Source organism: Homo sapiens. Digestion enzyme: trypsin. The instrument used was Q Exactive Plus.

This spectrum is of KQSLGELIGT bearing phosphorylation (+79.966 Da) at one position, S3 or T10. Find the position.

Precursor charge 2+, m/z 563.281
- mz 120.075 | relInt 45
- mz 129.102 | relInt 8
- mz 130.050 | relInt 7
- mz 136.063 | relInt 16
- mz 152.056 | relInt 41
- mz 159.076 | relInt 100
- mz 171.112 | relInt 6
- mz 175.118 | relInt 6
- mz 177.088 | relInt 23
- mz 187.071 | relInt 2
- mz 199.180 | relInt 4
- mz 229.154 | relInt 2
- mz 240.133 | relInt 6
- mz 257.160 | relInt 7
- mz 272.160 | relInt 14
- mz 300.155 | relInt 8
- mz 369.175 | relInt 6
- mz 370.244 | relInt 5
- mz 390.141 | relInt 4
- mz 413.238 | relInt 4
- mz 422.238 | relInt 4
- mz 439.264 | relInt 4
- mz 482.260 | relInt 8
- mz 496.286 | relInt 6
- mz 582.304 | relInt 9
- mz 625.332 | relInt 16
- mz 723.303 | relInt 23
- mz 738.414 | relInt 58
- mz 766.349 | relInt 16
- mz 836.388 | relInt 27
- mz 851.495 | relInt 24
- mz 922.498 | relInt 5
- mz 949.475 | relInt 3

The modification is placed on S3, which gives KQS[+79.9663]LGELIGT. Localization to S3 is in line with y2+ at 177.088, b6+ at 723.303 and b7+ at 836.388; localization to T10 is not.

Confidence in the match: 99%
Ion assignments: y2-H2O+ (159.076) | b7-H3PO4+ (738.414) | b7+ (836.388) | b8-H3PO4+ (851.495) | y2+ (177.088) | b6+ (723.303) | b6-H3PO4+ (625.332) | y3-H2O+ (272.160) | int LGE (300.155) | b2+ (257.160) | b2-NH3+ (240.133) | b5-H3PO4+ (496.286) | int LG (171.112) | b4-H3PO4+ (439.264) | int LGEL (413.238) | b8+ (949.475) | int GE (187.071)